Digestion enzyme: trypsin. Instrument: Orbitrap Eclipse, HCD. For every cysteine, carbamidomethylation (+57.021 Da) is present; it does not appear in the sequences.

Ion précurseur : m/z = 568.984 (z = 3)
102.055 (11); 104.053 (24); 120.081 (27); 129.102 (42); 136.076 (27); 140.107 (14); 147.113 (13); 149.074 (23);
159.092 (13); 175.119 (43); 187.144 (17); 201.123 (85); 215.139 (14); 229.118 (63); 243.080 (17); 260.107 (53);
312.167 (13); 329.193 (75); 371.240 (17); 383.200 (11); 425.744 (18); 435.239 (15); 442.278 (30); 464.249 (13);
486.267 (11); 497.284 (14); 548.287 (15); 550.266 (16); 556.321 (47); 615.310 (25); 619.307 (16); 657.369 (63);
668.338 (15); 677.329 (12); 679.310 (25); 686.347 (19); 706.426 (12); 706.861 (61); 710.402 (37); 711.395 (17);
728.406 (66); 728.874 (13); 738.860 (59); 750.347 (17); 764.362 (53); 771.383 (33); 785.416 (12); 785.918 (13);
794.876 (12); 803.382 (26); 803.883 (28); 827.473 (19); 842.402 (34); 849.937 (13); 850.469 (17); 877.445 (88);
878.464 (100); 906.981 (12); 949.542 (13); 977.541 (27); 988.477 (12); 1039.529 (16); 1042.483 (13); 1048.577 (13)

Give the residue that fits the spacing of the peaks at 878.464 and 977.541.
The difference is 99.077, which corresponds to valine (V), residue mass 99.068.

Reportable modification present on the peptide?
Modifications to report: none.

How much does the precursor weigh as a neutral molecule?
A neutral mass of 1703.930 Da follows from (m/z − 1.00728) × 3.

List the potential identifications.
* GDLPREPLVATNLPGR | 0.99

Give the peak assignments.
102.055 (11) E immonium; 104.053 (24) n/a; 120.081 (27) n/a; 129.102 (42) n/a; 136.076 (27) n/a; 140.107 (14) n/a; 147.113 (13) n/a; 149.074 (23) n/a;
159.092 (13) n/a; 175.119 (43) y1; 187.144 (17) n/a; 201.123 (85) n/a; 215.139 (14) n/a; 229.118 (63) n/a; 243.080 (17) n/a; 260.107 (53) n/a;
312.167 (13) y3-17; 329.193 (75) y3; 371.240 (17) n/a; 383.200 (11) n/a; 425.744 (18) n/a; 435.239 (15) n/a; 442.278 (30) y4; 464.249 (13) n/a;
486.267 (11) n/a; 497.284 (14) n/a; 548.287 (15) n/a; 550.266 (16) n/a; 556.321 (47) y5; 615.310 (25) n/a; 619.307 (16) n/a; 657.369 (63) y6;
668.338 (15) b6; 677.329 (12) n/a; 679.310 (25) n/a; 686.347 (19) n/a; 706.426 (12) n/a; 706.861 (61) n/a; 710.402 (37) y13(2+); 711.395 (17) n/a;
728.406 (66) y7; 728.874 (13) n/a; 738.860 (59) n/a; 750.347 (17) n/a; 764.362 (53) n/a; 771.383 (33) n/a; 785.416 (12) n/a; 785.918 (13) n/a;
794.876 (12) n/a; 803.382 (26) n/a; 803.883 (28) n/a; 827.473 (19) y8; 842.402 (34) n/a; 849.937 (13) n/a; 850.469 (17) n/a; 877.445 (88) n/a;
878.464 (100) b8; 906.981 (12) n/a; 949.542 (13) a9; 977.541 (27) b9; 988.477 (12) n/a; 1039.529 (16) n/a; 1042.483 (13) n/a; 1048.577 (13) b10

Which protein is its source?
Lamina-associated polypeptide 2, isoform alpha (TMPO, P42166, Homo sapiens), residues 249 to 264.

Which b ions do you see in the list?
b6, b8, b9 and b10.

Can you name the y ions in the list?
y1, y3, y4, y5, y6, y7, y8 and y13.